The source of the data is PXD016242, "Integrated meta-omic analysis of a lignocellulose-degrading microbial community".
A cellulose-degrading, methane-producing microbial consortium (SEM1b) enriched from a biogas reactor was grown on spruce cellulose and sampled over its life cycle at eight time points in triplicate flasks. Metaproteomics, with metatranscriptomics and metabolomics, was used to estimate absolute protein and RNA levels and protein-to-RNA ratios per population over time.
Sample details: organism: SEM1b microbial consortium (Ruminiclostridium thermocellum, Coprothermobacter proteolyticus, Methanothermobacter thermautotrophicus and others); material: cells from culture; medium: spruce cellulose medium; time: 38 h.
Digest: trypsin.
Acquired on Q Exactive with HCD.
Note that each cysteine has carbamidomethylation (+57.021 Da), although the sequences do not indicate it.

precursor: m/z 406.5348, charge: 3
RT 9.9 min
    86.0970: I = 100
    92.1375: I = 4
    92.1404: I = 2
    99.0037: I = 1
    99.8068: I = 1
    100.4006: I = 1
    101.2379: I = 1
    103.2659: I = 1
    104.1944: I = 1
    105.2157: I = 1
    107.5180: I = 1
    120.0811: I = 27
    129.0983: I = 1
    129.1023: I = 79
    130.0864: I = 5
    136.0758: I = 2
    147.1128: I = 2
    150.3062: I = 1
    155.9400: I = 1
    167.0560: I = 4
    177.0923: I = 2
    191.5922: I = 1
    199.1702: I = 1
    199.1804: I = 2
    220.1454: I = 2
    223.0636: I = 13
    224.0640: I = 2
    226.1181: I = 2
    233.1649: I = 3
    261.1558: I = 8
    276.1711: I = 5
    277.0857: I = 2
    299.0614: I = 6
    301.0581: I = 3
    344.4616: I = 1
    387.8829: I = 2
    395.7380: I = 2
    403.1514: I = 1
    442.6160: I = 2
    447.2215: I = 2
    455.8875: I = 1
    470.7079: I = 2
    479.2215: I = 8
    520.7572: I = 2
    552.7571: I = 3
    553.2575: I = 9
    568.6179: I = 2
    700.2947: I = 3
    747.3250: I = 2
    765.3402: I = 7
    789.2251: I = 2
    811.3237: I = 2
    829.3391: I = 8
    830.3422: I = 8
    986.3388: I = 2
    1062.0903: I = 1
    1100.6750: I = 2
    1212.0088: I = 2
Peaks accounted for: 86.0970 (Imm-L/I), 120.0811 (Imm-F), 129.1023 (y1-H2O), 130.0864 (y1-NH3), 136.0758 (Imm-Y), 147.1128 (y1), 233.1649 (a2), 261.1558 (b2), 276.1711 (internal FK), 277.0857 (internal M[Oxidation]E), 470.7079 (b7-NH3 2+), 479.2215 (b7 2+), 520.7572 (y8-CH4SO 2+), 552.7571 (y8 2+), 700.2947 (y5), 765.3402 (y6-CH4SO), 811.3237 (y6-H2O), 829.3391 (y6), 830.3422 (y6 isotope)
Shortlist:
#1 IFKEYM[Oxidation]ENK | confident
Elemental formula: C55H84N12O17S
Calculated mass: 1216.5798 Da
Bonds covered: 6 of 8
Species: Acetivibrio thermocellus
Precursor neutral mass: 1216.583 Da
Stretches of unproven order: Y5-E7